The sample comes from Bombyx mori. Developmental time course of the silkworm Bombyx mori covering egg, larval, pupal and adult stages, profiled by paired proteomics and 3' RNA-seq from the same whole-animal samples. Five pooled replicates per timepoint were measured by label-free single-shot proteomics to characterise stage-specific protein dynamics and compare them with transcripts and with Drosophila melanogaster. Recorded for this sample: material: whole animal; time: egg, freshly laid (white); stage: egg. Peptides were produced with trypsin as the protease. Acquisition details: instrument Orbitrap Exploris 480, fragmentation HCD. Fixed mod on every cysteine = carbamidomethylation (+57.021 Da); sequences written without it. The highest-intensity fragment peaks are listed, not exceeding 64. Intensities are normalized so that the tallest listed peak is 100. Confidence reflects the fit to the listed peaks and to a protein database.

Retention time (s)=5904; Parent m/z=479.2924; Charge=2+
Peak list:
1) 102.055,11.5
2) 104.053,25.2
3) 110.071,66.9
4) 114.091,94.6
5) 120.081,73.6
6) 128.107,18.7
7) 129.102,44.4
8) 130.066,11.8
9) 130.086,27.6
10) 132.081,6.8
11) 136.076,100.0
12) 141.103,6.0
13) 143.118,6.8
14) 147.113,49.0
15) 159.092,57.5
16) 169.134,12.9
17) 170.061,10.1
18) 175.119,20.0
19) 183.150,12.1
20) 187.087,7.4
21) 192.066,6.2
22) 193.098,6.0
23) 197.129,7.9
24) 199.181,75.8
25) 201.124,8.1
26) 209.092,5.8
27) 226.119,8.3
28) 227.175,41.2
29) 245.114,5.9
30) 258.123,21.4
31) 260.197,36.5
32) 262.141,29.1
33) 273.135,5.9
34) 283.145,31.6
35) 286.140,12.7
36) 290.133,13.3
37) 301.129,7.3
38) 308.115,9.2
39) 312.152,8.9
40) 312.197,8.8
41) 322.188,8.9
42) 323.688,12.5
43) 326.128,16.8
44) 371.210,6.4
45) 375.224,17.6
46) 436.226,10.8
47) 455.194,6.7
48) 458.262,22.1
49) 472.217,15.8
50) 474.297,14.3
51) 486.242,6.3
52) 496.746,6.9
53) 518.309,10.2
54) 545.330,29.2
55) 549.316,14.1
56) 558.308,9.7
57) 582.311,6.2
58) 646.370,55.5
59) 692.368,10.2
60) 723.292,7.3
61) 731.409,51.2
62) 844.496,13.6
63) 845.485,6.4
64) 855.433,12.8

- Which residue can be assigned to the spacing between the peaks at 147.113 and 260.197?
  It works out to 113.084, which fits leucine or isoleucine (L/I) (residue mass 113.084).

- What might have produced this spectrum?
  ILWAVDLK
How sure: high
Also possible: none

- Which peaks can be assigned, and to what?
  129.102 [y1-H2O], 130.086 [y1-NH3], 147.113 [y1], 159.092 [W immonium], 199.181 [a2], 227.175 [b2], 260.197 [y2], 286.140 [internal AVD], 371.210 [internal LWA], 375.224 [y3], 472.217 [internal WAVD], 474.297 [y4], 545.330 [y5], 731.409 [y6], 844.496 [y7]

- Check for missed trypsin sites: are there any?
  No, none.

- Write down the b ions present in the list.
  b2.